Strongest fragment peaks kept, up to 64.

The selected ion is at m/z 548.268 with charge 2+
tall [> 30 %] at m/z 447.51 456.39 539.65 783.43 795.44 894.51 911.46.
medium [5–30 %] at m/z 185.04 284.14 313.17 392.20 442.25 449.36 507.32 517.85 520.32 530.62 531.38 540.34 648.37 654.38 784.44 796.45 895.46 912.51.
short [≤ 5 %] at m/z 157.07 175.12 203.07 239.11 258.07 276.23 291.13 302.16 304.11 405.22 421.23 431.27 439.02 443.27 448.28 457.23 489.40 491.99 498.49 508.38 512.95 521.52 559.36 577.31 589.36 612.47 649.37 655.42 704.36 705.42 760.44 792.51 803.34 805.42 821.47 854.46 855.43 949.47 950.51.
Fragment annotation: 291.13 = y3 +GSK; 392.20 = y4 +T; 507.32 = y5 +D; 654.38 = y6 +F; 783.43 = y7 +E; 911.46 = y8 +Q; 456.39 = y8²⁺; 512.95 = y9²⁺ +I; 185.04 = b2 +AI; 313.17 = b3 +Q; 442.25 = b4 +E; 589.36 = b5 +F; 704.36 = b6 +D; 805.42 = b7 +T; 949.47 = b9 +GS; 157.07 = a2; 539.65 = prec-H2O²⁺; 443.27 = b4 isotope; 508.38 = y5 isotope; 655.42 = y6 isotope; 705.42 = b6 isotope; 784.44 = y7 isotope; 912.51 = y8 isotope; 950.51 = b9 isotope
Possible sequences:
1. AIQEFDTGSK | secure
Calculated monoisotopic mass: 1094.5244 Da; Residues whose order the peaks leave open: G8-S9

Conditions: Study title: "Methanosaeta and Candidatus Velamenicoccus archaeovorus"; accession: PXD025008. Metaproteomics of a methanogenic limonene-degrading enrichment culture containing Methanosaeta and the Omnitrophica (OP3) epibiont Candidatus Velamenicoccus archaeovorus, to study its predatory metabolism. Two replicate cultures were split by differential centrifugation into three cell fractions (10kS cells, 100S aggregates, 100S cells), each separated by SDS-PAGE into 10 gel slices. The sample: run type: fraction series; organism: Methanosaeta and Candidatus Velamenicoccus archaeovorus (enrichment culture); material: cells; medium: methanogenic medium with limonene as carbon source; fraction: gel slice 10. Enzyme: trypsin. Instrument: LTQ Orbitrap Velos, CID. Fragment m/z values are accurate only to about 0.5.